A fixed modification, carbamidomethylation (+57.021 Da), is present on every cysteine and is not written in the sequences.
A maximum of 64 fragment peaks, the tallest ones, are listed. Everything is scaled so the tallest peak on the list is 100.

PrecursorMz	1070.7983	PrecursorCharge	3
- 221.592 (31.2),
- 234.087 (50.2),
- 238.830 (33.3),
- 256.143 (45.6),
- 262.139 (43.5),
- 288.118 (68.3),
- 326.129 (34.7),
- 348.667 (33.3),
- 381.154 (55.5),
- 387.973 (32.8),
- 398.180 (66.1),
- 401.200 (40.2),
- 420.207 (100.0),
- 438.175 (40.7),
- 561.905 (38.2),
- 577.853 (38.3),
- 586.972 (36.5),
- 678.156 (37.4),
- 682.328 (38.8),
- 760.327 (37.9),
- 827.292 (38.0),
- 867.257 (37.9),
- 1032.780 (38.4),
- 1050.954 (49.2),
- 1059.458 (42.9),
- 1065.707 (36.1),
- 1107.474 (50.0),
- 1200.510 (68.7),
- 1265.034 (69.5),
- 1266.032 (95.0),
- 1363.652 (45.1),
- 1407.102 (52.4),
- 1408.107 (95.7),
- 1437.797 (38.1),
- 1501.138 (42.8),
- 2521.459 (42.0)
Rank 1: NPWGQVEWNGPWSDDSREWSYVDSADK 60%
Measured neutral mass: 3209.373 Da
Peak labels:
y2	262.139
y4	420.207
y19^2	1107.474
y20^2	1200.510
y21^2	1265.034
y24^2	1407.102
y26^3	1032.780
b3	398.180
b6	682.328
b3-NH3	381.154
b4-NH3	438.175

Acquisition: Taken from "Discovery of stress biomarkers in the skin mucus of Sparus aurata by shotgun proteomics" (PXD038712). Taxon: Sparus aurata. Conditions of this sample: material: skin mucus; treatment: hypoxia. The enzyme used for digestion was trypsin. Mass spectrometer: Q Exactive.